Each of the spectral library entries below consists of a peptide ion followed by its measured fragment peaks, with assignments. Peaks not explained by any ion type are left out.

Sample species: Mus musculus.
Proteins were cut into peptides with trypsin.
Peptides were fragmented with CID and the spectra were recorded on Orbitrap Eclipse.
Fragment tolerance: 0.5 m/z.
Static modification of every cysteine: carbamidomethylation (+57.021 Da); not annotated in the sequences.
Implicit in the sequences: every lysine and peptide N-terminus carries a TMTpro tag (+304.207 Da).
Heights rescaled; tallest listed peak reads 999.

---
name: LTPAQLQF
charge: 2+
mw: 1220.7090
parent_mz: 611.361
mz: [294.26, 407.32, 418.39, 519.55, 535.24, 602.54, 686.37, 687.47, 703.39, 704.22, 804.49, 815.56, 928.68, 1056.61]
abundance: [196, 166, 80, 774, 49, 311, 48, 188, 344, 35, 70, 999, 766, 37]
annotation: ["y_2", "y_3", "b_1", "b_2", "y_4", "precursor-H2O++", "y_6-NH3", "b_4", "y_6", "y_6 isotope", "y_7", "b_5", "b_6", "b_7"]
Reliability: high

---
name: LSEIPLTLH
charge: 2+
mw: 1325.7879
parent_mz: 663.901
mz: [269.22, 370.32, 505.38, 562.50, 580.59, 634.51, 654.97, 693.53, 747.59, 748.55, 844.65, 909.59, 957.69, 1040.65, 1058.71, 1153.76, 1171.93]
abundance: [73, 99, 101, 38, 458, 136, 291, 57, 999, 44, 36, 44, 268, 174, 319, 349, 665]
annotation: ["y_2", "y_3", "b_2", "y_5-H2O", "y_5", "b_3", "precursor-H2O++", "y_6", "b_4", "b_4 isotope", "b_5", "y_8", "b_6", "b_7-H2O", "b_7", "b_8-H2O", "b_8"]
Reliability: high